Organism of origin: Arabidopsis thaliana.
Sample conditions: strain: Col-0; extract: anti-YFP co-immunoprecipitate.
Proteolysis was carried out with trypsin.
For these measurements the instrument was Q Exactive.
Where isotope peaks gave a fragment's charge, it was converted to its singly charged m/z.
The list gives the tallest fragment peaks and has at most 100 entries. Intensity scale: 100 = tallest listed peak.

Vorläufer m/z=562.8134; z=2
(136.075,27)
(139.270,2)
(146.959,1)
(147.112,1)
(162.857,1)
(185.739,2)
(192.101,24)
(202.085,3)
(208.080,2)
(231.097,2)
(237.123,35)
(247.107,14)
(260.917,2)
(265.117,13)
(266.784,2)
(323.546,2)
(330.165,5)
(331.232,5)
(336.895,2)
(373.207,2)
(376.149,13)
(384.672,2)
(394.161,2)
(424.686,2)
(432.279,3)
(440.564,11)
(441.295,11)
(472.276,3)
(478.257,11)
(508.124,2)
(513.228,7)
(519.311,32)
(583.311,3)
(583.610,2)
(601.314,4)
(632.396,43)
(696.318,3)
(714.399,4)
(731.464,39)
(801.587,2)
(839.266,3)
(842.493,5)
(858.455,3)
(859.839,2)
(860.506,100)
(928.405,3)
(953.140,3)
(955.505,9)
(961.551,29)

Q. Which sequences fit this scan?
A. YTEVISTALK 99%

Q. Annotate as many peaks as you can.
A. y1 = 147.112, y3 = 331.232, y4 = 432.279, y5 = 519.311, y6 = 632.396, y7 = 731.464, y8 = 860.506, y9 = 961.551, b2 = 265.117, b3 = 394.161, y8-H2O = 842.493, y9-H2O 2+ = 472.276, b2-H2O = 247.107, b3-H2O = 376.149, a2 = 237.123, int(TE) = 231.097, int(TEV) = 330.165, int(ISTA) = 373.207, imm. Y = 136.075

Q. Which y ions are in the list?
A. y1, y3, y4, y5, y6, y7, y8 and y9.